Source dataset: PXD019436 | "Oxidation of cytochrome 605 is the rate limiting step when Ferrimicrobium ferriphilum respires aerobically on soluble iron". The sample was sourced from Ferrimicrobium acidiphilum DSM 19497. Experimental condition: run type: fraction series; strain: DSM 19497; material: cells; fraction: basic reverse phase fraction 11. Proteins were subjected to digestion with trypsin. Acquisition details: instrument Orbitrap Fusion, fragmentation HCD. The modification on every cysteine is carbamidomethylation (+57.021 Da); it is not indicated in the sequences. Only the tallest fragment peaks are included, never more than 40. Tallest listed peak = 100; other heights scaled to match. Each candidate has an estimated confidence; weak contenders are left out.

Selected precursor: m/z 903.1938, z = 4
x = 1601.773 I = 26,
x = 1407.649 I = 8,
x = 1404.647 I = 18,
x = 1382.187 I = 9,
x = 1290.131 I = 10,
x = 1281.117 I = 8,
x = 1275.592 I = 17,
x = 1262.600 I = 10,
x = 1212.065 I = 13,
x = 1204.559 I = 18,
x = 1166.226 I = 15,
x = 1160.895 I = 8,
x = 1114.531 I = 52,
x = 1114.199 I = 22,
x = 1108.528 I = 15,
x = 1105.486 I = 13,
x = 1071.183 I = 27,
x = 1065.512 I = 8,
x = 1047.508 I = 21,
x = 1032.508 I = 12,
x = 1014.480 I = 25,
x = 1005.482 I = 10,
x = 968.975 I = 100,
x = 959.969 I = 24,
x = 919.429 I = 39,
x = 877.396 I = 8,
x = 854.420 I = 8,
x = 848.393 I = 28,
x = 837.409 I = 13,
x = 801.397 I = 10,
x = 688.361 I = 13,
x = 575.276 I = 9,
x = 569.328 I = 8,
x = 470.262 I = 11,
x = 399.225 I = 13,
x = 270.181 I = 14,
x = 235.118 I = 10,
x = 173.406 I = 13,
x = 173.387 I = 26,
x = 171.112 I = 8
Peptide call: LGVEAVDLYQVHAYDPHTPIEETLACLDDAVR (probable)
PTMs: only the fixed ones; Calculated mass: 3608.7457 Da; Precursor mass error: +0.1 ppm; Intensity explained: 74%; Cleavages seen: 15 of 31; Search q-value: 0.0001; Taxon: Ferrimicrobium acidiphilum; Observed mass: 3608.746 Da; Residues the ladder does not order: D7-V11, H12-D15, P16-T18, P19-E21, E22-T23, D28-R32
Explained peaks:
171.112: b2
235.118: int PH
270.181: b3
399.225: b4
470.262: b5
569.328: b6
575.276: y5
688.361: y6
801.397: y14++
837.409: b15++
848.393: y7
919.429: y8
959.969: y17-H2O++
968.975: y17++
1014.480: y26+++
1032.508: y9
1047.508: y27+++
1071.183: y28+++
1114.199: y29+++
1114.531: y29+++ M+1
1166.226: y31+++
1212.065: y21++
1262.600: y11
1281.117: b23-NH3++
1601.773: y14